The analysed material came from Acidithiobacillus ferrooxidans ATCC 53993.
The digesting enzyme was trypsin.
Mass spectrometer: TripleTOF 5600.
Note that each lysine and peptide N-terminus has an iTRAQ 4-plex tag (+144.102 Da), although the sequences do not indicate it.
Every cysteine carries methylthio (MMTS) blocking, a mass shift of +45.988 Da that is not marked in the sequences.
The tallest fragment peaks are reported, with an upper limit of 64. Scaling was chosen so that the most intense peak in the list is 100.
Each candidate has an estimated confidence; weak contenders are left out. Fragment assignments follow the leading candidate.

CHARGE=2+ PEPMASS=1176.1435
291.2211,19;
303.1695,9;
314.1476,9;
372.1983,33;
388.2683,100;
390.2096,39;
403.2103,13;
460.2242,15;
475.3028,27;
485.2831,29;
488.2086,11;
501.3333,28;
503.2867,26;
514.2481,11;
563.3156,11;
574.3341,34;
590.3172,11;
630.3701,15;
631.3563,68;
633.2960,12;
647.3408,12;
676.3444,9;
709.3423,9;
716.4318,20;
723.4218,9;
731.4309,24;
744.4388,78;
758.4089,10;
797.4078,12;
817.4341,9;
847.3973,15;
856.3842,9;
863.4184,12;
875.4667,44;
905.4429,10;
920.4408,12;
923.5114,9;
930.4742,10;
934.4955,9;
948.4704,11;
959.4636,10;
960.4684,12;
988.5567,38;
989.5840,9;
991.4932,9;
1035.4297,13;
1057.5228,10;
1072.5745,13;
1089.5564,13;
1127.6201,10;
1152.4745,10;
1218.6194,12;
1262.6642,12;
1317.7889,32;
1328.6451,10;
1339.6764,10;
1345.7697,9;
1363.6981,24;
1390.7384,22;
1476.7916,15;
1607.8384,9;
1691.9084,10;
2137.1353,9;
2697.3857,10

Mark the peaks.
{"y2 +PK": 388.2683, "y5 +TEL": 731.4309, "y10": 1262.6642, "y11 +T": 1363.6981, "y12 +I": 1476.7916, "y13 +M": 1607.8384, "b3 +ASS": 390.2096, "b4 +I": 503.2867, "b5 +A": 574.3341, "b6 +G": 631.3563, "b7 +L": 744.4388, "b8 +M": 875.4667, "b9 +I": 988.5567, "b13": 1390.7384, "b3-H2O": 372.1983, "b4-H2O": 485.2831}

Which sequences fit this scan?
1. ASSIAGLMITTEAMVTELPK (0.99)

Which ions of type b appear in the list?
b3, b4, b5, b6, b7, b8, b9 and b13.

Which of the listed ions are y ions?
y2, y5, y10, y11, y12 and y13.

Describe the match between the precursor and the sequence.
The computed m/z is 1176.1438; the error is therefore -0.3 ppm.